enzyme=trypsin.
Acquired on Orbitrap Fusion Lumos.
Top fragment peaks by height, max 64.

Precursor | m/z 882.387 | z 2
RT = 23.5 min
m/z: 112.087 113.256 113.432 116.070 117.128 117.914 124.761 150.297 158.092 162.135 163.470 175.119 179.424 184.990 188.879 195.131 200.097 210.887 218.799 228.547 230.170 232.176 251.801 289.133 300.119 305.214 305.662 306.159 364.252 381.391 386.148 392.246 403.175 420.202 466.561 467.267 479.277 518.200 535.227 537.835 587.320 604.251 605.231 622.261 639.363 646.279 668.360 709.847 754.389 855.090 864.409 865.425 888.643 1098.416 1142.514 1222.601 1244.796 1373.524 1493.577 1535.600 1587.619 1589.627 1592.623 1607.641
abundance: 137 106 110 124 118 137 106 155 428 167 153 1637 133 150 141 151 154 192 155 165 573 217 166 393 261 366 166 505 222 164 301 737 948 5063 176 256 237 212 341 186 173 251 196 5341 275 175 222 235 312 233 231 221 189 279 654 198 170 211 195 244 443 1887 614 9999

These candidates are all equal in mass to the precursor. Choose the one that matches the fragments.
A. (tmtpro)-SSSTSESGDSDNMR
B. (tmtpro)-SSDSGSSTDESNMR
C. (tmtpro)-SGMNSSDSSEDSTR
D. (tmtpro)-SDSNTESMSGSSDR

The peptide is (tmtpro)-SSSTSESGDSDNMR (A). b and y ions matched: 9 for A, 6 for B, 3 for C and 3 for D.

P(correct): 99%
Fragment matches: 175.12: y1 | 306.16: y2 | 420.20: y3 | 535.23: y4 | 622.26: y5 | 392.25: b1 | 479.28: b2 | 754.39: b5 | 1142.51: b9 | 158.09: y1-NH3 | 289.13: y2-NH3 | 403.18: y3-NH3 | 518.20: y4-NH3 | 604.25: y5-H2O | 605.23: y5-NH3 | 865.43: b6-H2O | 364.25: a1 | 112.09: imm. R-NH3 | 305.21: cleaved tag